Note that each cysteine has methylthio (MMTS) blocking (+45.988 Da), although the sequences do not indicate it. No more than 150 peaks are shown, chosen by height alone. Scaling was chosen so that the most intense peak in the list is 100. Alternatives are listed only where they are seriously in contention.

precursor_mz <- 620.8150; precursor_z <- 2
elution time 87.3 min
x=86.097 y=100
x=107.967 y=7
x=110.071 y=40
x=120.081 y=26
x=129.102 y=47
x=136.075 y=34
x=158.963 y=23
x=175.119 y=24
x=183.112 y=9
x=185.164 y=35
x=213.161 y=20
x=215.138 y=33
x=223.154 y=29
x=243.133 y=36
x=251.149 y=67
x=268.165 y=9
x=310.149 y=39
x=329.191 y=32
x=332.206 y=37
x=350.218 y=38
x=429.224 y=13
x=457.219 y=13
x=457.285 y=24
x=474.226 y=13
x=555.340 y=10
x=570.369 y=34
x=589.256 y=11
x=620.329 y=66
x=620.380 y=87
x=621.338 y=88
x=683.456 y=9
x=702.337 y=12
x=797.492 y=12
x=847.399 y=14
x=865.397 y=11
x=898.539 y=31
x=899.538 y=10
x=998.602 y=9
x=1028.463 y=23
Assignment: IVYYLDSPDR, probability 99%
Mods: none
Calculated mass: 1239.6136 Da
Precursor mass error: +1.5 ppm
Share of listed intensity explained: 25%
Bonds covered: 6 of 9
Protein: NADH-cytochrome b5 reductase 1 (CBR1, P38626)
Protein positions: 209-218
Taxon: Saccharomyces cerevisiae
Precursor neutral mass: 1239.615 Da
Ion assignments: y1 at 175.119; y4 at 474.226; y5 at 589.256; y6 at 702.337; y7 at 865.397; y8 at 1028.463; b2 at 213.161; y7-H2O at 847.399; a2 at 185.164; imm(L/I) at 86.097; imm(Y) at 136.075
Apparently also in the isolation window: EIVTNILKPGR, charge 2, m/z 620.37; its peaks: b2 at 243.133; y3 at 329.191; y4 at 457.285; y5 at 570.369; y6 at 683.456; y7 at 797.492; y8 at 898.539

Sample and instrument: Source organism: Saccharomyces cerevisiae. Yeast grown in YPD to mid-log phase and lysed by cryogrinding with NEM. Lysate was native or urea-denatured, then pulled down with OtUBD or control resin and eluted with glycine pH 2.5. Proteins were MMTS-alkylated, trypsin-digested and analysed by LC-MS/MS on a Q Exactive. Recorded for this sample: material: whole cell lysate, affinity pulldown eluate; medium: YPD; time: mid-exponential phase. Proteins were cut into peptides with trypsin. MS instrument: Q Exactive.